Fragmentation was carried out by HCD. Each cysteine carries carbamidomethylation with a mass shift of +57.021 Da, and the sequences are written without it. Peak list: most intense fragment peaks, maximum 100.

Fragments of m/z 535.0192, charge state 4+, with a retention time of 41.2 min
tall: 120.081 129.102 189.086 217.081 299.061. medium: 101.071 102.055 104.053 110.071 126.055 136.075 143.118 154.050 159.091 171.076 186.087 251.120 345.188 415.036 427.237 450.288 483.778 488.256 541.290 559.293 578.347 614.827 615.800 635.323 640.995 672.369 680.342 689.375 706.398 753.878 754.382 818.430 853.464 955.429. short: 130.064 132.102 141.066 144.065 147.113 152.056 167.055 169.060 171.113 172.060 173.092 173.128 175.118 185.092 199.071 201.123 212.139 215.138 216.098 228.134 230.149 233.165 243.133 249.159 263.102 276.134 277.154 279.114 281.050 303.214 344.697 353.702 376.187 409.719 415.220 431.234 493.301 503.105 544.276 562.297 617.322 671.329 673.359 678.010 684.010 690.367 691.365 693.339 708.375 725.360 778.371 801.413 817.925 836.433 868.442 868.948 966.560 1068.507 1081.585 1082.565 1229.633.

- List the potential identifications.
  SEANTKFMFDLFQQFRK
Probability correct: 99%
Runners-up: none in contention

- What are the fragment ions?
  immonium Q: 101.071
immonium E: 102.055
immonium M: 104.053
immonium F: 120.081
y1-H2O: 129.102
y1: 147.113
int AN: 186.087
a2: 189.086
b2-H2O: 199.071
int TK-H2O: 212.139
int NT: 216.098
b2: 217.081
int TK: 230.149
int FM-CO: 251.120
int FD: 263.102
int FQ: 276.134
int FM: 279.114
y2: 303.214
y5-NH3^2: 345.188
y5^2: 353.702
int FDL: 376.187
y6^2: 427.237
y3: 450.288
y7^2: 483.778
y8^2: 541.290
y4: 578.347
y9^2: 614.827
y14^3: 617.322
y15^3: 640.995
y10^2: 680.342
y16^3: 684.010
y5-NH3: 689.375
y5: 706.398
y11^2: 753.878
y11^2 13C: 754.382
b7: 778.371
y12^2: 817.925
y12^2 13C: 818.430
y6-NH3: 836.433
y6: 853.464
y13^2: 868.442
y13^2 13C: 868.948
y7: 966.560
y8: 1081.585
Another precursor seems to contribute: YLTAEILELAGNAAR/3 at m/z 535.63, with y1 175.118, b2 277.154, y4 431.234, y5 488.256, y6 559.293, b6 691.365